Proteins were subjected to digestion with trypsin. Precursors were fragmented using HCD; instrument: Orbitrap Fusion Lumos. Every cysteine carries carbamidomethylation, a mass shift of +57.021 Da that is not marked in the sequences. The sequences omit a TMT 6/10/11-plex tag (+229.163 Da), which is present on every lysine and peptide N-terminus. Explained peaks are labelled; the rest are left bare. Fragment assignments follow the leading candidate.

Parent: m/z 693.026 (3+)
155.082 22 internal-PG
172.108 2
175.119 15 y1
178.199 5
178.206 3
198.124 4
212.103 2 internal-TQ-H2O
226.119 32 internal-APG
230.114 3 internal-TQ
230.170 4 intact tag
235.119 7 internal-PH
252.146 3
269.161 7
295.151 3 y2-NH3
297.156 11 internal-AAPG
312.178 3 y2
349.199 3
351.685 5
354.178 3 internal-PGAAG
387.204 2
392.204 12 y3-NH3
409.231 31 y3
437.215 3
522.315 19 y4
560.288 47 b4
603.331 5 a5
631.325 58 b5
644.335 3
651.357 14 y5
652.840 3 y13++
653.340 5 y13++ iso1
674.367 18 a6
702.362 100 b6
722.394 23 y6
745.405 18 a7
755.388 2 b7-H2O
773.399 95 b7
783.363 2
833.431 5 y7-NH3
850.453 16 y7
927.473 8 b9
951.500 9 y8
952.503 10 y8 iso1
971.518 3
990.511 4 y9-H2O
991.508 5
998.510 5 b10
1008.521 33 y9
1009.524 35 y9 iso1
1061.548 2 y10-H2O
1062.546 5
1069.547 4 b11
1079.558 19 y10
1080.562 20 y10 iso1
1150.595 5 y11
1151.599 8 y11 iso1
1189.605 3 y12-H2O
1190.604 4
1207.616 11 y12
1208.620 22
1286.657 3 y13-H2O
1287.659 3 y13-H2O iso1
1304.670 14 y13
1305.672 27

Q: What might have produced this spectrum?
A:
1. TGGDAAAPGAAGTQAELPHR (prob. 99%)

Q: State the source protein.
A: Protein ERGIC-53 (Lman1, Q9D0F3), residues 33 to 52.

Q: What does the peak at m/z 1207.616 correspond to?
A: The ion at m/z 1207.616 is y12, corresponding to the last 12 residues (GAAGTQAELPHR), charge 1+.